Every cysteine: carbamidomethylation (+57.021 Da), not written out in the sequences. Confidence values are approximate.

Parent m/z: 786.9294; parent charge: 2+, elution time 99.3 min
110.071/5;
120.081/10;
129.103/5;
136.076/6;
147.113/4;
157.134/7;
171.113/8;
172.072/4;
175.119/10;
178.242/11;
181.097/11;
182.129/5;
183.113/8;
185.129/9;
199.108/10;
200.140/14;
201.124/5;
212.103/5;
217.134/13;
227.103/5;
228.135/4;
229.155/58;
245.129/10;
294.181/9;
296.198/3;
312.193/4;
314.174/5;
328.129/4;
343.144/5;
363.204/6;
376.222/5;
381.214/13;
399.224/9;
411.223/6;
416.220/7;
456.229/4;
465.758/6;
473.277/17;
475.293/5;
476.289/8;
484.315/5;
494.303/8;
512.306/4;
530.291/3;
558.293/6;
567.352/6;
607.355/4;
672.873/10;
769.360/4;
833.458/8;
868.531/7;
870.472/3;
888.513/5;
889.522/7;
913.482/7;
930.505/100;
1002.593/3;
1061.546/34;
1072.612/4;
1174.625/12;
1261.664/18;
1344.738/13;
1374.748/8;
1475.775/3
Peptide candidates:
1. PTLSLMPPEFSVVR (prob. 99%)
Modifications: none
Monoisotopic mass: 1571.8382 Da
Annotation: immonium F 120.081, a2 171.113, y1 175.119, b2-H2O 181.097, internal LS-H2O 183.113, b2 199.108, internal LS 201.124, internal PE 227.103, b3-H2O 294.181, b3 312.193, b4-H2O 381.214, b4 399.224, y8²⁺ 465.758, a5 484.315, b5-H2O 494.303, b5 512.306, y5 607.355, y7 833.458, y8-NH3 913.482, y8 930.505, y9 1061.546, y10 1174.625, y11 1261.664, y12 1374.748, y13 1475.775

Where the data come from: In terms of species, the sample is from Moorella thermoacetica ATCC 39073. The sample: strain: ATCC 39073. Proteins were cut into peptides with trypsin. The peptide ions were fragmented by HCD; the mass spectrometer was Orbitrap Fusion Lumos.